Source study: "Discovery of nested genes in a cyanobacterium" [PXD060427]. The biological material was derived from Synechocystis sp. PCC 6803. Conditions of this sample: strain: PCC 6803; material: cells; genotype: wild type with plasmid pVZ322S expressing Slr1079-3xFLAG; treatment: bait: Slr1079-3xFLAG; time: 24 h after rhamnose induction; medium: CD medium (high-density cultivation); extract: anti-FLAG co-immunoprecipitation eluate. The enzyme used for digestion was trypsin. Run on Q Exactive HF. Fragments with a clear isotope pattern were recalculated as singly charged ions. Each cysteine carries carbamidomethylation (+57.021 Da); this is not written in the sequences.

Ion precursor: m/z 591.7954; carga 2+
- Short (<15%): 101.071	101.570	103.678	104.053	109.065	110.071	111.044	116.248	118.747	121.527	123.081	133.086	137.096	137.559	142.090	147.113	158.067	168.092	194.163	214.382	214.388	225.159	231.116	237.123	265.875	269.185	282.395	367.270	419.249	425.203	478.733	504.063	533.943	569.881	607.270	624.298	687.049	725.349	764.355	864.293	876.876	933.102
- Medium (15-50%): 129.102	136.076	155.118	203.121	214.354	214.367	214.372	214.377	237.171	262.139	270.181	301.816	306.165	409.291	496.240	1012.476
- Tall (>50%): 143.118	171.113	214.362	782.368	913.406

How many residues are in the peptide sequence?
A total of 11 residues.

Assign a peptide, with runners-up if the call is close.
1. GIVMGTQAYDK (0.99)

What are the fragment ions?
ion	m/z
imm(Q)	101.071
imm(M)	104.053
y1-H2O	129.102
imm(Y)	136.076
a2	143.118
y1	147.113
b2	171.113
internal-VM-CO	203.121
internal-VM	231.116
y2	262.139
b3	270.181
y3	425.203
y4	496.240
y5-NH3	607.270
y5	624.298
y6	725.349
y7-H2O	764.355
y7	782.368
y8	913.406
y9	1012.476

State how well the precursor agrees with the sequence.
Compared with the calculated m/z (591.7948), the error amounts to +1.0 ppm.

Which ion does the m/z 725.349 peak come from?
That's y6 at m/z 725.349, in other words the last 6 residues (TQAYDK), charge 1+.